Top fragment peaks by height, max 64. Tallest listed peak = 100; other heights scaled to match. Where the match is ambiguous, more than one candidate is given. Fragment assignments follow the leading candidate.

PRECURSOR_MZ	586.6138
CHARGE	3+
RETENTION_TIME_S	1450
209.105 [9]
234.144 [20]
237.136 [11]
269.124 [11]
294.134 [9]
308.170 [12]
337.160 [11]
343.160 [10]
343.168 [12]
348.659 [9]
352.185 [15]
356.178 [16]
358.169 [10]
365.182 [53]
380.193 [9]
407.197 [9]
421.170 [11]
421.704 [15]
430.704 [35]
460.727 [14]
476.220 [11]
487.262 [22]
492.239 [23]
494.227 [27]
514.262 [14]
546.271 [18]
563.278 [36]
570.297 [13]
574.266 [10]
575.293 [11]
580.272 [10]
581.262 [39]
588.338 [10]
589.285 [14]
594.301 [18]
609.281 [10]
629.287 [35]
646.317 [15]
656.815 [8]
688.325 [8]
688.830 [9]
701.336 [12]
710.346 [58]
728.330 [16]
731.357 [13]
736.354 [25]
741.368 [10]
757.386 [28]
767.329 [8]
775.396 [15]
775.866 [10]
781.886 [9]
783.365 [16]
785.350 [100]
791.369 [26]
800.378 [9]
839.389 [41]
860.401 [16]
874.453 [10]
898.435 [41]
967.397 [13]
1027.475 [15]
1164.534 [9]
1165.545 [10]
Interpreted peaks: 234.144 is y(2) | 365.182 is y(3) | 494.227 is y(4) | 581.262 is y(5) | 728.330 is y(6) | 785.350 is y(7) | 898.435 is y(8) | 1027.475 is y(9) | 1164.534 is y(10) | 736.354 is y(13)++ | 800.378 is y(14)++ | 358.169 is b(4) | 594.301 is b(6) | 731.357 is b(7) | 860.401 is b(8) | 430.704 is b(8)++ | 589.285 is b(11)++ | 476.220 is y(4)-H2O | 767.329 is y(7)-H2O | 574.266 is y(10)-NH3++ | 791.369 is y(14)-H2O++ | 269.124 is b(3)-H2O | 421.704 is b(8)-H2O++ | 688.325 is b(13)-H2O++ | 209.105 is internal AH | 237.136 is internal HV | 308.170 is internal AHV | 337.160 is internal QAH | 380.193 is internal HEL | 421.170 is internal GFSE | 688.830 is b(13)-H2O++ isotope | 1165.545 is y(10) isotope
Top candidate: GTQAHVHELGFSEMSK
Assignment confidence: 99%
Modified residues: none
Precursor mass error: -0.4 ppm
Share of listed intensity explained: 54%
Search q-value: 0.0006
Precursor neutral mass: 1756.820 Da
Peptide ends: one end was not made by the enzyme
Order taken from the database: G1-T2, H5-V6, S15-K16

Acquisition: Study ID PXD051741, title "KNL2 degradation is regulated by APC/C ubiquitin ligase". The sample was taken from Arabidopsis thaliana. Conditions of this sample: extract: IgG bead affinity purification, in-gel tryptic digest. The sample was digested using trypsin. Run on maXis.